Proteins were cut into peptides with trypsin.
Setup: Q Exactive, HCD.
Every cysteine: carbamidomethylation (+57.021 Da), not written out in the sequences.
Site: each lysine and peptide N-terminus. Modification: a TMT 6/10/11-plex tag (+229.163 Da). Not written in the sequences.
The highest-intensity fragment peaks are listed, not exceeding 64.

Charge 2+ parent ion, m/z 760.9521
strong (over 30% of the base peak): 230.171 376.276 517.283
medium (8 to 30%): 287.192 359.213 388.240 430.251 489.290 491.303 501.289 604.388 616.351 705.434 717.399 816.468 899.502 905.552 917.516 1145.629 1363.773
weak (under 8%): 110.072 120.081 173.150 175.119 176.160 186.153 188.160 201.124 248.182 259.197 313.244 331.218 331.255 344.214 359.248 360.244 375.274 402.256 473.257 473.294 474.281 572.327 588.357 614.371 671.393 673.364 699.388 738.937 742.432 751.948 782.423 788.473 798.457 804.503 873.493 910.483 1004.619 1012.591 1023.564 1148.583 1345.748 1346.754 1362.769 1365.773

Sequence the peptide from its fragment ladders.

With a charge of 2+, the precursor at m/z 760.9521 amounts to 1519.890 Da as a neutral molecule.

Reading from the C-terminal end, the y series starts at water plus a proton (19.018):
y1 376.276: +357.258 = K(+229.16)
y2 491.303: +115.027 = D
y3 604.388: +113.085 = L/I
y4 705.434: +101.046 = T
y5 804.503: +99.069 = V
y6 905.552: +101.049 = T
y7 1004.619: +99.067 = V
Remaining mass between the last y ion and MH+: 516.28 = a gap that fits T + W, after taking off the terminal +229.16 (order open)

b series | from N-terminus | start H+ (1.007):
b1 287.192: +286.185 = G with the terminal +229.16
b2 388.240: +101.048 = T
b3 517.283: +129.043 = E
b4 616.351: +99.068 = V
b5 717.399: +101.048 = T
b6 816.468: +99.069 = V
b7 917.516: +101.048 = T
b9 1145.629: +228.113 = a gap that fits D + L/I, or E + V, or M + P (order open)
What remains between the final b ion and the whole peptide (MH+, less water)? 357.26 = K(+229.16)

GTEVTVTIDK matches; calculated mass 1519.886 Da. Caveat: nothing in these steps tells L from I.

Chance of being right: 0.99
Peaks accounted for: 376.276 y1; 230.171 intact tag; 517.283 b3; 717.399 b5; 616.351 b4; 491.303 y2; 705.434 y4; 816.468 b6; 1145.629 b9; 489.290 a3; 604.388 y3; 388.240 b2; 905.552 y6; 917.516 b7; 899.502 b7-H2O; 287.192 b1; 588.357 a4; 699.388 b5-H2O; 360.244 a2; 798.457 b6-H2O; 804.503 y5; 1012.591 b8-H2O; 751.948 parent-H2O 2+; 788.473 a6; 259.197 a1; 1004.619 y7; 473.294 y2-H2O; 359.248 y1-NH3; 201.124 int VT; 474.281 y2-NH3